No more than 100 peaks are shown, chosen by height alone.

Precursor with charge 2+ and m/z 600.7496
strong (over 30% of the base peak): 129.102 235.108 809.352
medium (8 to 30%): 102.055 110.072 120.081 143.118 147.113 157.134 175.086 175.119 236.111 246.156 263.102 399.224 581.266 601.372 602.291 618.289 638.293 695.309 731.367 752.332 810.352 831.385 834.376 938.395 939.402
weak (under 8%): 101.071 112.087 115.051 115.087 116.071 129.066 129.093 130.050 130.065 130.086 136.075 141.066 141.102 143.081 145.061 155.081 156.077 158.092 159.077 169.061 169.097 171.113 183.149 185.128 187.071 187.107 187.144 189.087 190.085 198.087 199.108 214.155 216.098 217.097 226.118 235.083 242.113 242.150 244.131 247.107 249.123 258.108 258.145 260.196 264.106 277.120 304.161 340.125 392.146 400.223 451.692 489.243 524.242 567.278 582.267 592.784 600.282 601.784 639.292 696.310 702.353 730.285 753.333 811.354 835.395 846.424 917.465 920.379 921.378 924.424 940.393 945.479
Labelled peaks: 102.055 [immonium E], 112.087 [immonium R-NH3], 115.051 [int(GG)], 120.081 [immonium F], 136.075 [immonium Y], 158.092 [y_1-NH3], 159.077 [int(EG-CO)], 169.061 [int(EG-H2O)], 175.119 [y_1], 187.071 [int(EG)], 235.108 [a_2], 236.111 [a_2 13C], 249.123 [int(FE-CO)], 263.102 [b_2], 264.106 [b_2 13C], 277.120 [int(FE)], 304.161 [y_2], 392.146 [b_3], 524.242 [y_4], 581.266 [y_5], 582.267 [y_5 13C], 638.293 [y_6], 639.292 [y_6 13C], 695.309 [y_7], 696.310 [y_7 13C], 752.332 [y_8], 753.333 [y_8 13C], 809.352 [y_9], 810.352 [y_9 13C], 811.354 [y_9 13C2], 920.379 [y_10-H2O], 921.378 [y_10-H2O 13C], 938.395 [y_10], 939.402 [y_10 13C]
ID: DFEGGGGGGYER
Assignment confidence: 0.99
Mods: none; Explained intensity: 56%; Cleavages seen: 9 of 11; From protein: RRM domain-containing protein (D9Q98_002239, A0A9D4Z026); Protein positions: 341-352; Organism: Chlorella vulgaris

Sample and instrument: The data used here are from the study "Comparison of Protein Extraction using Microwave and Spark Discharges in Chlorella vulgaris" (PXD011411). Origin (species): Chlorella vulgaris. Recorded for this sample: material: whole cells; treatment: spark discharge; extract: pellet; time: directly processed. Proteolysis: trypsin. Fragment spectra were generated by HCD and measured on Q Exactive.